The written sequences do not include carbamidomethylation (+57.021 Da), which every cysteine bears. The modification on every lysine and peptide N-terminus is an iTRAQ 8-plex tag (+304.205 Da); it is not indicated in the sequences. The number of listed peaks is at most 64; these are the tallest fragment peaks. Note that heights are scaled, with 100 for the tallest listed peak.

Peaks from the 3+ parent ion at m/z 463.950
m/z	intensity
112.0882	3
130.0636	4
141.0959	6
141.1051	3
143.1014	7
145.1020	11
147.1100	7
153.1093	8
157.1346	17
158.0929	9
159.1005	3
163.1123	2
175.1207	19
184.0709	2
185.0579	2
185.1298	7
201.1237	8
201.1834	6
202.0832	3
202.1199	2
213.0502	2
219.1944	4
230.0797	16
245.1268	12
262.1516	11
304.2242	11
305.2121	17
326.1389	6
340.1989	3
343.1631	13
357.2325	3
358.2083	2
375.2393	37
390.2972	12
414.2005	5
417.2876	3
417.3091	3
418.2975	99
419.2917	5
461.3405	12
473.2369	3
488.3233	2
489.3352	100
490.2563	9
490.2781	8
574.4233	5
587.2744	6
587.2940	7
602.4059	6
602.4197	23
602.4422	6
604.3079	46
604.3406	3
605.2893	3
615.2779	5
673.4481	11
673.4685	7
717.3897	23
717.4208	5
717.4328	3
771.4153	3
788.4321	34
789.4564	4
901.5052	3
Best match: LAIAINDLSR
Match confidence: 99%
Theoretical neutral mass: 1388.8294 Da
Bond coverage: 9 of 9
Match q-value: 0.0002
Neutral mass: 1388.828 Da
Ion assignments:
m/z 112.0882: imm R-17
m/z 157.1346: internal-AI-28
m/z 158.0929: y_1-17
m/z 175.1207: y_1
m/z 185.1298: internal-AI
m/z 201.1237: internal-LS
m/z 202.0832: internal-ND-28
m/z 230.0797: internal-ND
m/z 245.1268: y_2-17
m/z 262.1516: y_2
m/z 305.2121: tag ion
m/z 343.1631: internal-IND
m/z 358.2083: y_3-17
m/z 375.2393: y_3
m/z 390.2972: a_1
m/z 414.2005: internal-AIND
m/z 418.2975: b_1
m/z 461.3405: a_2
m/z 473.2369: y_4-17
m/z 489.3352: b_2
m/z 490.2563: y_4
m/z 574.4233: a_3
m/z 587.2744: y_5-17
m/z 602.4197: b_3
m/z 604.3079: y_5
m/z 673.4481: b_4
m/z 717.3897: y_6
m/z 788.4321: y_7
m/z 901.5052: y_8

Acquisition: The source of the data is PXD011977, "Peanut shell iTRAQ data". The biological material was derived from Arachis hypogaea. The sample was digested using trypsin. MS/MS acquired on TripleTOF 5600.